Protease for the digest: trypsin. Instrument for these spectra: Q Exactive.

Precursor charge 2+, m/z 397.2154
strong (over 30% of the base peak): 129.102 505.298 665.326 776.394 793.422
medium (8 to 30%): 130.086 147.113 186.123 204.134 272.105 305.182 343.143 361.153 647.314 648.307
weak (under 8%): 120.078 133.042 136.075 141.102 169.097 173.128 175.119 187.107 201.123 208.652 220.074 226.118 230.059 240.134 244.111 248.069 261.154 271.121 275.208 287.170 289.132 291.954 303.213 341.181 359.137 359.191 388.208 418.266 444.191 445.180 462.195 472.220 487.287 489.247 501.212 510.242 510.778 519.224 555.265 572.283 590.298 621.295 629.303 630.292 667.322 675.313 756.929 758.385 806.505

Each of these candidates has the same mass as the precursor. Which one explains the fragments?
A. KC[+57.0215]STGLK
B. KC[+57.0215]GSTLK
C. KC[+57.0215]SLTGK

C fits best.

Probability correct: 99%
Explained peaks: y1 at 147.113, y2 at 204.134, y3 at 305.182, y4 at 418.266, y5 at 505.298, y6 at 665.326, b2 at 289.132, b4 at 489.247, b5 at 590.298, b6 at 647.314, y1-H2O at 129.102, y1-NH3 at 130.086, y2-H2O at 186.123, y2-NH3 at 187.107, y3-H2O at 287.170, y4-NH3^2 at 201.123, y5-H2O at 487.287, y6-NH3 at 648.307, b2-H2O at 271.121, b2-NH3 at 272.105, b3-NH3 at 359.137, b4-NH3 at 472.220, b5-H2O at 572.283, b6-H2O at 629.303, b6-NH3 at 630.292, precursor-H2O^2 at 388.208, precursor at 793.422, internal C[+57.0215]S-CO at 220.074, internal C[+57.0215]S-H2O at 230.059, internal C[+57.0215]S at 248.069, internal C[+57.0215]SL-H2O at 343.143, internal SLTG at 359.191, internal C[+57.0215]SL at 361.153, imm. C(cam) at 133.042